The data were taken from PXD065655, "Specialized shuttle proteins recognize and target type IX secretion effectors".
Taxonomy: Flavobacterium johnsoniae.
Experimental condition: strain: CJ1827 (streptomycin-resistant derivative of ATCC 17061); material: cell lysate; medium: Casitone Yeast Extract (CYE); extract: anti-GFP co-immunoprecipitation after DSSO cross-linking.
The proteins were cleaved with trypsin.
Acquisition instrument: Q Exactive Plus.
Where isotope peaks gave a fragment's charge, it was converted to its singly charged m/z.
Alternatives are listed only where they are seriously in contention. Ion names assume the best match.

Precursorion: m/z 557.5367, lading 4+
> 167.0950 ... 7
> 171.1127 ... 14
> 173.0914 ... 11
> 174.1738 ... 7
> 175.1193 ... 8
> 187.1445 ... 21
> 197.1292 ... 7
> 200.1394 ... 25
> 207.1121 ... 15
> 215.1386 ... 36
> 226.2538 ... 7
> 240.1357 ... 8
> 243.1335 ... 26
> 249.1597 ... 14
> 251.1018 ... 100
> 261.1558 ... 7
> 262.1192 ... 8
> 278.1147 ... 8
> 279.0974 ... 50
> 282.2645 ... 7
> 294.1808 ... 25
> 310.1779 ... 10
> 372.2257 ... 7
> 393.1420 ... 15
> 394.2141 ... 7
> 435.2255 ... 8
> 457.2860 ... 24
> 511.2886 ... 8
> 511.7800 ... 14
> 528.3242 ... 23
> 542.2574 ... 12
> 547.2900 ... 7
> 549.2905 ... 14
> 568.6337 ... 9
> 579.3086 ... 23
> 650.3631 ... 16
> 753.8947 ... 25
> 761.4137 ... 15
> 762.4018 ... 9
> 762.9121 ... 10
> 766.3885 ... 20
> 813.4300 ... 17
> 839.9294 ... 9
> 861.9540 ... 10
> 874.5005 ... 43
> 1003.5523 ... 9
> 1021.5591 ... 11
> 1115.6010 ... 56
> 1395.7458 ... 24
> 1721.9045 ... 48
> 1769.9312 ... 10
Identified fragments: 457.2860 (y4); 528.3242 (y5); 1021.5591 (y10); 511.2886 (y10^2); 1395.7458 (y13); 762.4018 (y14^2); 1721.9045 (y16); 279.0974 (b2); 393.1420 (b3); 1003.5523 (y10-H2O); 753.8947 (y14-NH3^2); 251.1018 (a2)
Interpretation: DYNIPTQNFLGHADIAPGRK
Confidence: fairly high, 90%
Alternative assignments: none in contention
Modifications: none
Molecular formula: C99H151N29O30
Calculated monoisotopic mass: 2226.1182 Da
Bond coverage: 8 of 19
Stretches of unproven order: D1-Y2, P5-T6, N8-L10, G11-I15, P17-K20